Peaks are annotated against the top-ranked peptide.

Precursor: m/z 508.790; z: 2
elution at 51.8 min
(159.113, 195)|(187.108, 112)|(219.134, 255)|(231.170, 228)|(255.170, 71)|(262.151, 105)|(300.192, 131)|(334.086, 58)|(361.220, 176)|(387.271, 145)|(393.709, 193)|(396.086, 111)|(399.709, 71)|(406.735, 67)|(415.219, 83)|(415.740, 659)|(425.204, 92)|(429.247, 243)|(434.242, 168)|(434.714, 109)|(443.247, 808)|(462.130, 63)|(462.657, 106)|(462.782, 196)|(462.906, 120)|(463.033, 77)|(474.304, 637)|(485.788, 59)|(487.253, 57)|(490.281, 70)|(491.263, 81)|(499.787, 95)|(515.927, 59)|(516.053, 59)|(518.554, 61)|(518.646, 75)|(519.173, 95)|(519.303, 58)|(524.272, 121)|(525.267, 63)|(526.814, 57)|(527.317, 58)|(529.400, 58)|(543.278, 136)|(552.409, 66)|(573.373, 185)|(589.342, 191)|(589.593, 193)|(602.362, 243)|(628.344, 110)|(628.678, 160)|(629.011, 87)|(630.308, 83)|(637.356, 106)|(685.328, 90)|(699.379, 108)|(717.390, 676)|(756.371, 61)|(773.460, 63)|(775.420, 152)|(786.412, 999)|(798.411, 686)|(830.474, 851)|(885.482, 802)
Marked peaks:
  159.11 a2
  187.11 b2
  231.17 y2
  300.19 b3
  387.27 y3
  393.71 b7(2+)
  406.74 y7-H2O(2+)
  415.22 b4
  415.74 y7(2+)
  434.24 b8-H2O(2+)
  443.25 b8(2+)
  474.30 y4
  499.79 p-H2O(2+)
  525.27 b5-H2O
  543.28 b5
  602.36 y5
  630.31 b6
  699.38 y6-H2O
  717.39 y6
  786.41 b7
  830.47 y7
  885.48 b8
Top candidate: SVIDQSRVL
Probability correct: 95%
Other contenders: SVLQDSRVL [5%]
More than one peptide fits the precursor and some of the fragments.
Formula: C43H77N13O15; Explained intensity: 60%; Bond coverage: 7 of 8; Organism: Homo sapiens; Observed mass: 1015.565 Da

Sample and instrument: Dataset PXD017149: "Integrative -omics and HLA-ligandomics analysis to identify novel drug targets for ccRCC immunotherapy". The sample originates from Homo sapiens. Sample conditions: material: non-tumor kidney tissue; clinical group: non-tumor tissue of ccRCC patient. There was no protease digestion in this experiment. Measured on LTQ Orbitrap (CID).